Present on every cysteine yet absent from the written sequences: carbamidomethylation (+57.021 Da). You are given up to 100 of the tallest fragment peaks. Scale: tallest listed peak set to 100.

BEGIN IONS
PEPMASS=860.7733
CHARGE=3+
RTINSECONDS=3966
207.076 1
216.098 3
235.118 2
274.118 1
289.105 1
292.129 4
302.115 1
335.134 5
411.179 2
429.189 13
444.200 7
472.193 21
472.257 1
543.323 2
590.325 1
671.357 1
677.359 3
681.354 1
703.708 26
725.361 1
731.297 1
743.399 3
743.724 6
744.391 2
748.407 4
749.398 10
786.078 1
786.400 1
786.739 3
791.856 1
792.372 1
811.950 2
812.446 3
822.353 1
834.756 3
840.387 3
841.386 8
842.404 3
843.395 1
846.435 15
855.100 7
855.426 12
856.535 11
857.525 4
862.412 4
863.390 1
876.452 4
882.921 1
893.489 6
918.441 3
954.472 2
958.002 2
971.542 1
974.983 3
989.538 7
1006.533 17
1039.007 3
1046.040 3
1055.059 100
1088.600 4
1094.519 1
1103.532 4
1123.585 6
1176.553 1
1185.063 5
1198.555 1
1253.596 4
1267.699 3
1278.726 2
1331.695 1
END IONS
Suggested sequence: (+43.01)-YQHPPEYGAARPAQDISLPLSAR (confidence 0.99)
PTMs: carbamylation on the N-terminus
Molecular formula: C114H174N34O35
Mass error: +3.9 ppm
Intensity explained: 54%
Backbone bonds with an ion: 10 of 22
Protein match: Angiomotin (AMOT, Q4VCS5)
Protein's organism: Homo sapiens
Order not shown by the fragments: G8-R11, P12-Q14, D15-L18, P19-R23
Explained peaks: y20++ 1055.06; y20+++ 703.71; b3+ 472.19; y19++ 1006.53; a3+ 444.20; precursor-NH3+++ 855.10; y21++ 1123.59; y17++ 893.49; b2+ 335.13; internal YGA 292.13; y16++ 13C 812.45; y12+ 1267.70; y5+ 543.32; internal HP 235.12; y18++ 958.00; y16++ 811.95; y9+ 971.54; b1+ 207.08

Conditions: The sample originates from Homo sapiens. Cleavage enzyme: trypsin. Fragment ions were generated by HCD.